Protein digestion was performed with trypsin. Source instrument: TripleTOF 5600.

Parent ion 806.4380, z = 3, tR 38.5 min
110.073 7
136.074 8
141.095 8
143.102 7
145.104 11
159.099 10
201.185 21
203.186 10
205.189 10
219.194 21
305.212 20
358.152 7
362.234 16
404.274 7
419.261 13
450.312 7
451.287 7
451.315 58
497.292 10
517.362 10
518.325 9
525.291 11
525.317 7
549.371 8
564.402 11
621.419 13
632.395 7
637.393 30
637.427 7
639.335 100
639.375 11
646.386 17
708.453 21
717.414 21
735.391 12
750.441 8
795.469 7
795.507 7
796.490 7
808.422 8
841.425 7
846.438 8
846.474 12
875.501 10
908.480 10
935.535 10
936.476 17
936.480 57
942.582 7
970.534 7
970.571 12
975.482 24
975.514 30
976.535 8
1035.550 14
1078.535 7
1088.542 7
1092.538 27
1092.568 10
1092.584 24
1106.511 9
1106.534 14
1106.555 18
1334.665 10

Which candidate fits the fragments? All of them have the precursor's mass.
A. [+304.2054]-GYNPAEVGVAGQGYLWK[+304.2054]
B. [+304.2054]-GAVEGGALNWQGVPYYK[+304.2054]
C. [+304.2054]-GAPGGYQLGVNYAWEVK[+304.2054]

A - [+304.2054]-GYNPAEVGVAGQGYLWK[+304.2054]. The counts of b and y ions that match are 9 for A, 3 for B and 2 for C.

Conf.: 99%
Peak annotations:
imm. Y	136.074
cleaved tag	305.212
b1	362.234
y1	451.315
b2	525.291
y2	637.393
b3	639.335
a6	908.480
b6	936.476
y5	970.571
b7	1035.550
b8	1092.568